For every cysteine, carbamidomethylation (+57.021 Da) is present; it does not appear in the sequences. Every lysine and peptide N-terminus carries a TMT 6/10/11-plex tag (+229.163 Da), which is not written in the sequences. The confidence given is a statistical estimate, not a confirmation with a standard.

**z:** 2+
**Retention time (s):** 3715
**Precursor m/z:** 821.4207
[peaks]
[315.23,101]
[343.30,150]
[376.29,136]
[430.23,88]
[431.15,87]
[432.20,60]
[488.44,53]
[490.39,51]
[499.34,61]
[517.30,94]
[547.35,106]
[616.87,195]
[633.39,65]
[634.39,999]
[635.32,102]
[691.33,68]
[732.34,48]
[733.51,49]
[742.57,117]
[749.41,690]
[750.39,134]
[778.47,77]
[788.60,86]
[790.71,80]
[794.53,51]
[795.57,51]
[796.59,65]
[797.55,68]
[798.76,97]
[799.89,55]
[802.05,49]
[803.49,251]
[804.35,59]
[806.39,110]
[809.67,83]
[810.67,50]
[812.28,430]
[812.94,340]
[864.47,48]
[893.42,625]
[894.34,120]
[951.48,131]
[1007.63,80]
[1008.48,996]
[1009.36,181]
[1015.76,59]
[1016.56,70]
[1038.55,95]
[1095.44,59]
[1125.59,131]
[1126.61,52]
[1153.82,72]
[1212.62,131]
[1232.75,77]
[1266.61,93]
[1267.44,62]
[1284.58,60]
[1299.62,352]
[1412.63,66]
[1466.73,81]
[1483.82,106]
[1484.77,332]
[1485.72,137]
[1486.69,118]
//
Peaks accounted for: 634.39: y4 | 1008.48: b8 | 749.41: y5 | 893.42: b7 | 812.28: precursor-H2O++ | 1299.62: y11 | 1009.36: b8 isotope | 343.30: b1 | 376.29: y1 | 750.39: y5 isotope | 1125.59: y9 | 1212.62: y10 | 951.48: y7 | 894.34: b7 isotope | 547.35: y3 | 635.32: y4 isotope | 315.23: a1 | 1038.55: y8 | 517.30: b3 | 1266.61: b11 | 430.23: b2 | 778.47: b6 | 691.33: b5 | 1267.44: b11 isotope | 499.34: b3-H2O | 1095.44: b9 | 1126.61: y9 isotope | 490.39: y2 | 732.34: y5-NH3 | 864.47: y6
Top hit: LSSSSSN(deam)DSGNK
Probability correct: 99%
Mods: deamidation on N7
Calculated monoisotopic mass: 1640.8259 Da
Mass error: +0.6 ppm
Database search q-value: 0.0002
Neutral mass: 1640.827 Da
Residues whose order the peaks leave open: none

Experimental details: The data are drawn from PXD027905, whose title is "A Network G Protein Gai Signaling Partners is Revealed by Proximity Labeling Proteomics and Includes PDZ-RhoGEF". Species: Homo sapiens. Digestion: trypsin. Recorded with CID fragmentation (instrument: Orbitrap Fusion). MS2 resolution: low (0.5 m/z tolerance).